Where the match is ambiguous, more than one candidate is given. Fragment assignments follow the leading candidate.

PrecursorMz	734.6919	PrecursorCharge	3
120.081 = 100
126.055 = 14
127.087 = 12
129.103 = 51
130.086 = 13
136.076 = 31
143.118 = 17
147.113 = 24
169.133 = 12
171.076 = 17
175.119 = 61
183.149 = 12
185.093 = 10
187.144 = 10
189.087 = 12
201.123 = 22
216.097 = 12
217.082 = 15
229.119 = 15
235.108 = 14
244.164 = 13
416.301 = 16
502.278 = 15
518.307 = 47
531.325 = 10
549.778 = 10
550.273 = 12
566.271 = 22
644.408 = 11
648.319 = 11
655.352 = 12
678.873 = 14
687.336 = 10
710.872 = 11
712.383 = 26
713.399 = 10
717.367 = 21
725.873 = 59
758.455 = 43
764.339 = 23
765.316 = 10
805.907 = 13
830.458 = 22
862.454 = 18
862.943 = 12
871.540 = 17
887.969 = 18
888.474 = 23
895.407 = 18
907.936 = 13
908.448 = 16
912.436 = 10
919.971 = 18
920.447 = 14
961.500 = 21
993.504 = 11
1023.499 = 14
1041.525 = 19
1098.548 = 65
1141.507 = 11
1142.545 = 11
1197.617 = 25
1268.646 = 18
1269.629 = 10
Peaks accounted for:
- 175.119: y1 +R
- 416.301: y3 +LK
- 531.325: y4 +D
- 644.408: y5 +L
- 758.455: y6 +N
- 871.540: y7 +I
- 710.872: y12²⁺
- 862.454: y14²⁺ +FR
- 919.971: y15²⁺ +D
- 993.504: y16²⁺ +F
- 217.082: b2 +ES
- 678.873: y12-CH4SO²⁺
- 830.458: y14-CH4SO²⁺
- 887.969: y15-CH4SO²⁺
- 961.500: y16-CH4SO²⁺
- 764.339: b6-H2O
- 765.316: b6-NH3
- 189.087: a2
- 566.271: int FDFR
- 120.081: imm F
- 888.474: y15-CH4SO²⁺ 13C
Best candidate: ESFDFRPGM(ox)M(ox)TINLDLKR
Probability: 0.99
Mods: oxidation on M9 and oxidation on M10; Calculated mass: 2201.0609 Da; Precursor mass error: -3.2 ppm; Bond coverage: 10 of 17; Precursor neutral mass: 2201.054 Da; Order taken from the database: E1-S2, F5-R6, P7-T11, L16-K17

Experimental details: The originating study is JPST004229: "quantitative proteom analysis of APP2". The sample is from Arabidopsis thaliana. Cleaved with trypsin. The instrument in this experiment was Orbitrap Exploris 480; ions were fragmented by HCD.